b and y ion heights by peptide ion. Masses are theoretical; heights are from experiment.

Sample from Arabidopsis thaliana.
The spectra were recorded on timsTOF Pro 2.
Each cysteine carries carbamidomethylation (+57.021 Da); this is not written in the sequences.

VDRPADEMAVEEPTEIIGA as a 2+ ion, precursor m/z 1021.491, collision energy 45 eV
260.1605; 100 y3,
654.3206; 47 b6,
700.3876; 43 y7,
829.4302; 30 y8,
914.4036; 48 b8,
958.4728; 13 y9,
985.4407; 53 b9,
1084.5092; 25 b10,
1128.5782; 27 y11,
1213.5518; 37 b11,
1342.5944; 50 b12,
1439.6471; 18 b13

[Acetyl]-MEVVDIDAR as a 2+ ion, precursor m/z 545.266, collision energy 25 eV
303.1009; 43 b2,
361.1830; 46 y3,
402.1693; 53 b3,
474.2671; 27 y4,
501.2378; 49 b4,
589.2940; 45 y5,
616.2647; 41 b5,
688.3624; 100 y6,
787.4308; 34 y7,
916.4734; 29 y8

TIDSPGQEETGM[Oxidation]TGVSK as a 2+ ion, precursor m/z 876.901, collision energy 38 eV
417.1980; 76 b4,
571.2722; 65 b6,
695.3392; 62 y7,
699.3308; 63 b7,
796.3869; 100 y8,
828.3734; 90 b8,
925.4295; 52 y9,
1054.4722; 26 y10,
1182.5306; 43 y11,
1239.5521; 30 y12,
1336.6050; 20 y13,
1420.5897; 28 b14,
1423.6370; 27 y14,
1519.6581; 43 b15,
1538.6639; 26 y15

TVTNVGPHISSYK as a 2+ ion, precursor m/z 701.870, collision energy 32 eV
484.2402; 63 y4,
515.2824; 100 b5,
572.3038; 89 b6,
597.3243; 43 y5,
669.3566; 55 b7,
831.4359; 72 y7,
888.4574; 73 y8,
987.5258; 68 y9,
1101.5687; 65 y10,
1202.6165; 19 y11

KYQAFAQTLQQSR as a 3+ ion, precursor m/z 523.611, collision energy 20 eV
355.1870; 4 b6(2+),
390.2096; 66 y3,
419.2163; 100 b7(2+),
466.2514; 54 y8(2+),
469.7402; 43 b8(2+),
491.2613; 16 b4,
518.2681; 46 y4,
631.3522; 37 y5,
638.3297; 23 b5,
639.3335; 22 y11(2+),
654.3408; 40 b11(2+),
709.3668; 27 b6,
732.3999; 30 y6,
837.4254; 38 b7,
860.4584; 32 y7,
938.4730; 34 b8

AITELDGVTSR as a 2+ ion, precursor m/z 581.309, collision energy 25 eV
286.1761; 65 b3,
363.1987; 45 y3,
415.2187; 100 b4,
462.2671; 95 y4,
519.2885; 75 y5,
528.3028; 54 b5,
634.3155; 60 y6,
747.3995; 60 y7,
799.4196; 49 b8,
876.4421; 74 y8,
977.4898; 79 y9

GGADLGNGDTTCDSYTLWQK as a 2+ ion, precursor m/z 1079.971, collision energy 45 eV
301.1143; 77 b4,
414.1983; 85 b5,
461.2507; 100 y3,
574.3348; 58 y4,
675.3824; 47 y5,
925.4778; 81 y7,
1040.5048; 37 y8,
1200.5354; 38 y9,
1301.5830; 65 y10,
1402.6307; 8 y11

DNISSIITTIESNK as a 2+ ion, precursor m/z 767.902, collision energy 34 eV
343.1612; 55 b3,
430.1932; 80 b4,
477.2303; 43 y4,
517.2253; 46 b5,
590.3144; 79 y5,
630.3093; 44 b6,
792.4098; 69 y7,
844.4411; 78 b8,
905.4938; 67 y8,
1018.5779; 41 y9,
1105.6100; 38 y10,
1192.6420; 100 y11

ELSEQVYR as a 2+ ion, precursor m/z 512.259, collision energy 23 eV
338.1823; 99 y2,
437.2507; 90 y3,
565.3093; 88 y4,
686.3356; 72 b6,
694.3519; 40 y5,
781.3839; 95 y6,
894.4680; 100 y7

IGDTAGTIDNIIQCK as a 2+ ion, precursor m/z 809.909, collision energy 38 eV
286.1397; 48 b3,
307.1435; 48 y2,
387.1874; 30 b4,
435.2020; 48 y3,
515.2460; 53 b6,
548.2861; 100 y4,
616.2937; 61 b7,
661.3702; 29 y5,
775.4131; 52 y6,
844.4047; 53 b9,
890.4400; 72 y7,
1003.5241; 51 y8,
1104.5718; 45 y9,
1161.5933; 40 y10,
1232.6304; 30 y11,
1505.7264; 35 y14

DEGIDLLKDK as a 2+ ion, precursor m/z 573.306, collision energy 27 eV
245.0768; 100 b2,
302.0983; 57 b3,
390.2347; 25 y3,
415.1823; 68 b4,
530.2093; 72 b5,
616.4028; 52 y5,
643.2933; 37 b6,
731.4298; 43 y6,
756.3774; 48 b7,
844.5139; 72 y7,
901.5353; 72 y8,
999.4993; 32 b9

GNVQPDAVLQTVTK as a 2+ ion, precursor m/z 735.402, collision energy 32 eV
399.1987; 35 b4,
689.4192; 54 y6,
788.4876; 79 y7,
859.5247; 100 y8,
974.5517; 58 y9,
1071.6045; 17 y10,
1199.6631; 39 y11

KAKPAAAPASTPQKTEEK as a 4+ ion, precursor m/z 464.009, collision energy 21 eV
430.2296; 63 y7(2+),
506.2457; 14 y4,
559.7880; 57 y10(2+),
567.3613; 31 b6,
608.3144; 100 y11(2+),
610.3433; 44 b13(2+),
634.3406; 100 y5,
643.8329; 9 y12(2+),
859.4520; 21 y7,
1047.5317; 30 y9

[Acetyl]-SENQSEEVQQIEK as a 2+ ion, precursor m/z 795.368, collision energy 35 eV
276.1554; 68 y2,
389.2395; 100 y3,
501.1940; 56 b4,
517.2980; 44 y4,
588.2260; 58 b5,
645.3566; 65 y5,
717.2686; 33 b6,
744.4250; 44 y6,
846.3112; 61 b7,
873.4677; 62 y7,
1002.5102; 53 y8,
1089.5422; 30 y9,
1314.5808; 81 b11